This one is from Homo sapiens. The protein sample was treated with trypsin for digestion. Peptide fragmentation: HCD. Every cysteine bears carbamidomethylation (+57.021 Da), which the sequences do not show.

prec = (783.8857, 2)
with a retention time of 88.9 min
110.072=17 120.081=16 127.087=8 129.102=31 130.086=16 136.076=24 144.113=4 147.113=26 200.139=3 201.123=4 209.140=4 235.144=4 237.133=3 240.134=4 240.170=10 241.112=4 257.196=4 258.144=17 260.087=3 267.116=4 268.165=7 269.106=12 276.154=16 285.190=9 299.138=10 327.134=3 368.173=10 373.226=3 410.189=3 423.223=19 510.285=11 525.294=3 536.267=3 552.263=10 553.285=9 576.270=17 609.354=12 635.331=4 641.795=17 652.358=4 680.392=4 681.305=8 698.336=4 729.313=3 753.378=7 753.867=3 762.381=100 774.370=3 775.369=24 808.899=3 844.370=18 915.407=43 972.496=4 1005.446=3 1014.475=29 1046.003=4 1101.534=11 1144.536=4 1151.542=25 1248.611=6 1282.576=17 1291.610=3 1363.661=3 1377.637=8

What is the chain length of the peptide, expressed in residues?
Number of residues: 12.

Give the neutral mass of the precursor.
1565.757 Da [(m/z − 1.00728) × 2].

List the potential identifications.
{"[Carbamyl]-KLMHVAYEEFEK": 0.99}

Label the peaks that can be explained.
* 915.407 = y_7
* 129.102 = y_1-H2O
* 1014.475 = y_8
* 147.113 = y_1
* 1151.542 = y_9
* 136.076 = immonium Y
* 775.369 = p-NH3 2+
* 423.223 = y_3
* 844.370 = y_6
* 1282.576 = y_10
* 110.072 = immonium H
* 576.270 = y_9 2+
* 641.795 = y_10 2+
* 258.144 = y_2-H2O
* 130.086 = y_1-NH3
* 276.154 = y_2
* 120.081 = immonium F
* 269.106 = int. MH
* 368.173 = int. MHV
* 552.263 = y_4
* 553.285 = b_4
* 285.190 = b_2
* 681.305 = y_5
* 1377.637 = y_11-H2O
* 268.165 = b_2-NH3
* 257.196 = a_2
* 1144.536 = b_9
* 652.358 = b_5
* 698.336 = y_11 2+
* 635.331 = b_5-NH3
* 144.113 = a_1
* 241.112 = int. MH-CO
* 209.140 = int. HV-CO
* 1291.610 = b_10
* 536.267 = b_4-NH3
* 525.294 = a_4
* 237.133 = int. HV

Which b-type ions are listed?
b2, b4, b5, b9 and b10.